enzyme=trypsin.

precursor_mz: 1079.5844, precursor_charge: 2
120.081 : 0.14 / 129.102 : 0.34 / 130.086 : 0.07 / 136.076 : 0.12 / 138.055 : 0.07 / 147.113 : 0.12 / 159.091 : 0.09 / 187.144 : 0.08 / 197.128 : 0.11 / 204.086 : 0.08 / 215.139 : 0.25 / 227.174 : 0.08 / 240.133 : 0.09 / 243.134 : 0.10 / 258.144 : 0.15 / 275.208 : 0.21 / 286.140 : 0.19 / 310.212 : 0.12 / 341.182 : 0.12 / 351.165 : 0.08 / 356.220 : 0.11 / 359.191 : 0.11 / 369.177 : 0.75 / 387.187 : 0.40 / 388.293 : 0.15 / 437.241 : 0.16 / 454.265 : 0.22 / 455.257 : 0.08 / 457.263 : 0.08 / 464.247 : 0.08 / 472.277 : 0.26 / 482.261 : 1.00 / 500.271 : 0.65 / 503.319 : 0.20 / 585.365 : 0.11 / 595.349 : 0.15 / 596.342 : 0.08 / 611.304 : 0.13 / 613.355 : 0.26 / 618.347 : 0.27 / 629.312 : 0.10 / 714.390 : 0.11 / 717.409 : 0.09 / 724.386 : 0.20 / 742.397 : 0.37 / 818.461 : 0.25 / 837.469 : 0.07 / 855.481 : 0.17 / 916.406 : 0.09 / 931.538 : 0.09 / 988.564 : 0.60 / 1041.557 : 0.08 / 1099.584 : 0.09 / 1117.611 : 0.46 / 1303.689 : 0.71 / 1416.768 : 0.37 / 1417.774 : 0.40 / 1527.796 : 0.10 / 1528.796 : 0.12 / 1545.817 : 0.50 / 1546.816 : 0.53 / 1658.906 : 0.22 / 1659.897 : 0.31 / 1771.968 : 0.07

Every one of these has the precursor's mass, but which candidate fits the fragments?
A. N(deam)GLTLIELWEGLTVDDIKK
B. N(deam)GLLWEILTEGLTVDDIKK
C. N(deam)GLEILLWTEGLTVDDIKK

Answer: A
Looking at matched b and y ions, we get 22 for A, 12 for B and 12 for C.

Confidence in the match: very high, 99%
Annotation: y1 = 147.113, y2 = 275.208, y3 = 388.293, y4 = 503.319, y5 = 618.347, y6 = 717.409, y7 = 818.461, y8 = 931.538, y9 = 988.564, y10 = 1117.611, y11 = 1303.689, y12 = 1416.768, y13 = 1545.817, y14 = 1658.906, y15 = 1771.968, b3 = 286.140, b4 = 387.187, b5 = 500.271, b6 = 613.355, b7 = 742.397, b8 = 855.481, b9 = 1041.557, y1-18 = 129.102, y1-17 = 130.086, y13-18 = 1527.796, y13-17 = 1528.796, b4-18 = 369.177, b5-18 = 482.261, b6-18 = 595.349, b7-18 = 724.386, b8-18 = 837.469, a3 = 258.144, a4 = 359.191, a5 = 472.277, int LT-28 = 187.144, int LT-18 = 197.128, int LT = 215.139, int LI = 227.174, int IE = 243.134, int LIE = 356.220, int TLIE = 457.263, imm(W) = 159.091, y12 iso1 = 1417.774, y13 iso1 = 1546.816, y14 iso1 = 1659.897